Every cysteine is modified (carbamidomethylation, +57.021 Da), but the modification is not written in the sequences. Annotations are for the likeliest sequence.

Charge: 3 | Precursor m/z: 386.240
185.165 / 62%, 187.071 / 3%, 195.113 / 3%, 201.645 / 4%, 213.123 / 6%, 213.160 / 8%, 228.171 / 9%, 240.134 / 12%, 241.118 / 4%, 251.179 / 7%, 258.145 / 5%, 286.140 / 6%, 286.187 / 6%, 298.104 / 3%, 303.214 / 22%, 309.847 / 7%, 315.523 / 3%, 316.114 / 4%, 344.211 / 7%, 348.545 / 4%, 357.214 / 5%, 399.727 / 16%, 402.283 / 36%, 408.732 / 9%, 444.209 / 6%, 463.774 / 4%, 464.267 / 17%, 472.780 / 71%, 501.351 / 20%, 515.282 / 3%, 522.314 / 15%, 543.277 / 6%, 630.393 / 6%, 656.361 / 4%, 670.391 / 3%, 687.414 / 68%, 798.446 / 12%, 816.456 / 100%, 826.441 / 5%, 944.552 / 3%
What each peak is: 816.456 (y7); 472.780 (y8^2+); 687.414 (y6); 185.165 (a2); 402.283 (y3); 303.214 (y2); 501.351 (y4); 464.267 (y8-17^2+); 399.727 (y7-18^2+); 522.314 (y9^2+); 240.134 (internal-KE-18); 798.446 (y7-18); 408.732 (y7^2+); 228.171 (internal-VK); 213.160 (b2); 251.179 (y4^2+); 344.211 (y6^2+); 286.140 (internal-GEV); 630.393 (y5); 444.209 (internal-KEGE); 286.187 (y2-17); 357.214 (internal-VKE); 258.145 (internal-KE); 656.361 (b6); 348.545 (y9^3+); 463.774 (y8-18^2+); 316.114 (internal-EGE); 201.645 (y3^2+); 670.391 (y6-17); 315.523 (y8^3+); 187.071 (internal-EG); 298.104 (internal-EGE-18); 944.552 (y8)
Candidates, best first:
  LVKEGEVVKR | firm
Modifications: none
Protein: ATP synthase subunit alpha (CTHT_0073120, G0SHR7)
Residues: 122-131
Precursor neutral mass: 1155.698 Da
Residues the ladder does not order: K9-R10

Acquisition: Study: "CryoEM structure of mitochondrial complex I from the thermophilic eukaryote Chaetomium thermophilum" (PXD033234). Taxon: Thermochaetoides thermophila. Purified complex I reduced with TCEP, alkylated with IAA, digested on S-Trap, C18 desalted; nanoLC on 50 cm C18 column, 45 min gradient, Orbitrap Fusion Lumos data-dependent HCD. The sample: material: purified mitochondrial complex I. Proteins were proteolysed with trypsin. Acquisition: HCD on Orbitrap Fusion Lumos.